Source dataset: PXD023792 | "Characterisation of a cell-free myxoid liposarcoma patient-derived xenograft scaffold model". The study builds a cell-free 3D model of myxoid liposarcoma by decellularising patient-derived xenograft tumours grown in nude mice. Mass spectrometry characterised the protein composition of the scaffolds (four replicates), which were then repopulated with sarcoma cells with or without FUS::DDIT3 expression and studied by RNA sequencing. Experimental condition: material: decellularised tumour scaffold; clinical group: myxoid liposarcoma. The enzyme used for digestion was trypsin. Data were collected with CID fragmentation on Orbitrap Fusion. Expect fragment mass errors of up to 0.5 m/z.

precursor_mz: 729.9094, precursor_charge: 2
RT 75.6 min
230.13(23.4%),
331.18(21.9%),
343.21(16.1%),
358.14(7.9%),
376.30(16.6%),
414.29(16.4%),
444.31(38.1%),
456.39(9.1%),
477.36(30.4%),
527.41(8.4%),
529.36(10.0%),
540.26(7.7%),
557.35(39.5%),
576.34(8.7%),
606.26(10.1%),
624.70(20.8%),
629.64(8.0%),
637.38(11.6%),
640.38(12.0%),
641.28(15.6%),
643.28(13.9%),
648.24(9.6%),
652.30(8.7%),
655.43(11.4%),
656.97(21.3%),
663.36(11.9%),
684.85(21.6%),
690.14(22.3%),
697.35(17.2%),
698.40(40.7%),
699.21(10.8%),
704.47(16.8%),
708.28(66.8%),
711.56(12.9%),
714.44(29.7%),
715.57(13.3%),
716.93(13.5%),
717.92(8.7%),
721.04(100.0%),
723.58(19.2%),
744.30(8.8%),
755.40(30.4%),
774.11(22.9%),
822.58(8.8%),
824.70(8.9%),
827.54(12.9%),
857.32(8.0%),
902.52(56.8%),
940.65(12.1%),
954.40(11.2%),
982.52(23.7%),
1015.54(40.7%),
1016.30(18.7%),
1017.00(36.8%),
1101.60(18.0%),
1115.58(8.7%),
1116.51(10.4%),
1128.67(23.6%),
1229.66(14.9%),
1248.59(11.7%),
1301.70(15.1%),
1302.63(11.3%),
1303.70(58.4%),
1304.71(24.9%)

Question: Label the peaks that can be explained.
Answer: 331.18 (b1), 358.14 (y1-H2O), 376.30 (y1), 444.31 (b2), 477.36 (y2), 529.36 (a3), 540.26 (b3-NH3), 557.35 (b3), 606.26 (y3), 704.47 (b4), 721.04 (precursor-H2O 2+), 755.40 (y4), 902.52 (y5), 982.52 (b6), 1015.54 (y6), 1128.67 (y7)

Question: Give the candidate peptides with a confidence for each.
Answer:
#1 (tmt)-TIIFC(mmts)ETK(tmt) | very strong, 99%

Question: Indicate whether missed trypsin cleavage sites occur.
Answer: No missed sites.

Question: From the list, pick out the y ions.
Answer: y1, y2, y3, y4, y5, y6 and y7.

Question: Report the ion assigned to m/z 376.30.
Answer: At m/z 376.30 the ion is y1, which denotes the last residue (K), charge 1+.